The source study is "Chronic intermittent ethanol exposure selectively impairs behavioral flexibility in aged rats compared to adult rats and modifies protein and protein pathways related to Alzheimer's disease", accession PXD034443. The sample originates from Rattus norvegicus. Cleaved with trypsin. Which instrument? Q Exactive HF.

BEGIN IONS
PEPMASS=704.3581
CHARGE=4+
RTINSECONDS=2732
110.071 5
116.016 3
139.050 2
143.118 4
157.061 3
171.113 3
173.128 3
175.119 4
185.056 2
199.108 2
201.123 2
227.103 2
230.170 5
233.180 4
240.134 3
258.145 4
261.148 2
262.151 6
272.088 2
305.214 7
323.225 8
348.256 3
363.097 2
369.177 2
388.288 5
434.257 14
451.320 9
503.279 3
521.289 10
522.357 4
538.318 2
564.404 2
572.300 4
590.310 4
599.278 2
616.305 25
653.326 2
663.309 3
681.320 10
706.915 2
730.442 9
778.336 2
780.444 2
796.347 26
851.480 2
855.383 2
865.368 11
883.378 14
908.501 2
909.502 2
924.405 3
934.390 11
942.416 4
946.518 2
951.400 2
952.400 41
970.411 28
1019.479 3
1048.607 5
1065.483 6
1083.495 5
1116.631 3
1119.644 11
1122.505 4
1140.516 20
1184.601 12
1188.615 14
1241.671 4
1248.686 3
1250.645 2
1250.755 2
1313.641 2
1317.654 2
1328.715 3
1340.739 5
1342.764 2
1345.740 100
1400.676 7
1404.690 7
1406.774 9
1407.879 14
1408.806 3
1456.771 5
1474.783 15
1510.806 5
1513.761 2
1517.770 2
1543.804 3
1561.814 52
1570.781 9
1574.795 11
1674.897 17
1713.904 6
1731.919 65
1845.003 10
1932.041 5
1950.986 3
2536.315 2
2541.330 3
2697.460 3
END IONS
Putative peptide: (tmtpro)-ESC(cam)DSSLGLSEPEAK(tmtpro)PQESR (prob. 99%)
Chemical formula: C104[13C]14H194N28[15N]4O44S
Monoisotopic mass: 2813.3998 Da
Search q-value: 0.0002
Observed mass: 2813.403 Da
Residues whose order the peaks leave open: P16-E18
Peaks accounted for: 143.118 (internal-LG-28), 171.113 (internal-LG), 173.128 (internal-SL-28), 175.119 (y_1), 199.108 (internal-EP-28), 201.123 (internal-SL), 227.103 (internal-EP), 240.134 (internal-SLG-18), 258.145 (internal-SLG), 262.151 (y_2), 305.214 (cleaved tag), 363.097 (internal-SC(cam)D), 434.257 (b_1), 503.279 (b_2-18), 521.289 (b_2), 599.278 (y_5-17), 616.305 (y_5), 653.326 (a_3), 663.309 (b_3-18), 681.320 (b_3), 730.442 (internal-PEAK(tmtpro)), 778.336 (b_4-18), 796.347 (b_4), 855.383 (a_5), 865.368 (b_5-18), 883.378 (b_5), 942.416 (a_6), 952.400 (b_6-18), 970.411 (b_6), 1048.607 (y_6), 1065.483 (b_7-18), 1083.495 (b_7), 1119.644 (y_7), 1122.505 (b_8-18), 1140.516 (b_8), 1248.686 (y_8), 1328.715 (y_9-17), 1345.740 (y_9), 1456.771 (y_10-18), 1474.783 (y_10), 1543.804 (y_11-18), 1561.814 (y_11), 1674.897 (y_12), 1713.904 (y_13-18), 1731.919 (y_13), 1845.003 (y_14), 1932.041 (y_15)